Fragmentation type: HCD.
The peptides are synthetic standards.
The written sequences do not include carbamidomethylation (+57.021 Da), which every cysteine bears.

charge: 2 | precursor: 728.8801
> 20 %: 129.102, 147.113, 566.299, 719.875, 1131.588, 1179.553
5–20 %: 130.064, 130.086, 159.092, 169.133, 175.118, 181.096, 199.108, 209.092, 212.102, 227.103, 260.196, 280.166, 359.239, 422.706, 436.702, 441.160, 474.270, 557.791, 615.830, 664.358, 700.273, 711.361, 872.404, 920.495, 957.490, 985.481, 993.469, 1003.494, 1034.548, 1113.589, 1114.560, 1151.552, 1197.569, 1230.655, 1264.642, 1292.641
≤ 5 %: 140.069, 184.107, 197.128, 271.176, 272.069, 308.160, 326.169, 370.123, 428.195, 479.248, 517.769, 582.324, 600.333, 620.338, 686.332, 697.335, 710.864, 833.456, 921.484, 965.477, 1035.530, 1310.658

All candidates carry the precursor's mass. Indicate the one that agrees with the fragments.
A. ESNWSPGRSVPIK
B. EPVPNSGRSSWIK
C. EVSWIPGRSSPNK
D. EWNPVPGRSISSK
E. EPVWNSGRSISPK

B, i.e. EPVPNSGRSSWIK. Matched b and y fragment ions: 5 for A, 16 for B, 3 for C, 3 for D and 9 for E.

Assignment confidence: 99%
Ion assignments: 147.113 [y1] | 260.196 [y2] | 620.338 [y5] | 833.456 [y7] | 920.495 [y8] | 1034.548 [y9] | 517.769 [y9 2+] | 1131.588 [y10] | 566.299 [y10 2+] | 1230.655 [y11] | 615.830 [y11 2+] | 664.358 [y12 2+] | 227.103 [b2] | 326.169 [b3] | 1197.569 [b11] | 1310.658 [b12] | 129.102 [y1-H2O] | 130.086 [y1-NH3] | 1113.589 [y10-H2O] | 1114.560 [y10-NH3] | 557.791 [y10-NH3 2+] | 209.092 [b2-H2O] | 308.160 [b3-H2O] | 993.469 [b10-H2O] | 1179.553 [b11-H2O] | 1292.641 [b12-H2O] | 199.108 [a2] | 719.875 [precursor-H2O 2+] | 169.133 [internal PV-CO] | 184.107 [internal PN-CO] | 197.128 [internal PV] | 212.102 [internal PN] | 159.092 [W immonium]